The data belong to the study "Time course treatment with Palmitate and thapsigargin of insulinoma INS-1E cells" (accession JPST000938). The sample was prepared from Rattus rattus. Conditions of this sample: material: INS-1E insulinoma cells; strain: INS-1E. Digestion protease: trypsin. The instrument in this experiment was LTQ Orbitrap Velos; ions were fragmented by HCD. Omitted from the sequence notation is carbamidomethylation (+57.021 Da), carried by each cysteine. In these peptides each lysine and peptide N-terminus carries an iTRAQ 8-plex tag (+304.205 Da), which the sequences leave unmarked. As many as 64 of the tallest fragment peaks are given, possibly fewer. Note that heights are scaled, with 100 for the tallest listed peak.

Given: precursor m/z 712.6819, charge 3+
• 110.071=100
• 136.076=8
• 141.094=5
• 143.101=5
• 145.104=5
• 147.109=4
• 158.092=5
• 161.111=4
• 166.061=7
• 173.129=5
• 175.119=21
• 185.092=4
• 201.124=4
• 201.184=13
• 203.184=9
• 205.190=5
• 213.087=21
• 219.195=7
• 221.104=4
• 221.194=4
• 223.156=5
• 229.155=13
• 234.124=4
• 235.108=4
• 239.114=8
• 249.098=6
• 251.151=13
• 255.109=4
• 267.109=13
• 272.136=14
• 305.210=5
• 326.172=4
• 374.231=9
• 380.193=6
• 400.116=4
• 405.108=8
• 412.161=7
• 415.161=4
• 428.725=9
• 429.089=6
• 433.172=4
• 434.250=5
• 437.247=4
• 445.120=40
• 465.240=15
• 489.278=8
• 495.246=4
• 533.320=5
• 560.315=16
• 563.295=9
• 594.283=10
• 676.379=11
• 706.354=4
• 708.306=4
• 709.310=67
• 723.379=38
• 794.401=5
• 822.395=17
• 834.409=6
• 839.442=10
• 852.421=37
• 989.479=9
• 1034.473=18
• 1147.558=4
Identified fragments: y1 +R 175.119, y4 +SIN 489.278, y5 +A 560.315, y6 +Y 723.379, y7 +E 852.421, y8 +H 989.479, y8 2+ 495.246, b1 +C 465.240, b2 +E 594.283, b3 +D 709.310, b4 +L 822.395, b6 +PD 1034.473, b7 +L 1147.558, y1-NH3 158.092, y2-NH3 272.136, y6-NH3 706.354, y7-H2O 834.409, a1 437.247, a4 794.401, SI-CO internal 173.129, PD-CO internal 185.092, SI internal 201.124, PD internal 213.087, LH-CO internal 223.156, YA internal 235.108, HE-CO internal 239.114, HE-H2O internal 249.098, LH internal 251.151, HE internal 267.109, DLP internal 326.172, LHE internal 380.193, immonium H 110.071, immonium Y 136.076, whole tag 305.210
Call: CEDLPDLHEYASINR [secure, 99%]
Modifications: only the fixed ones | Molecular formula: C84[13C]7H142N25[15N]O31S | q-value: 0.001 | Order not shown by the fragments: P5-D6, S12-N14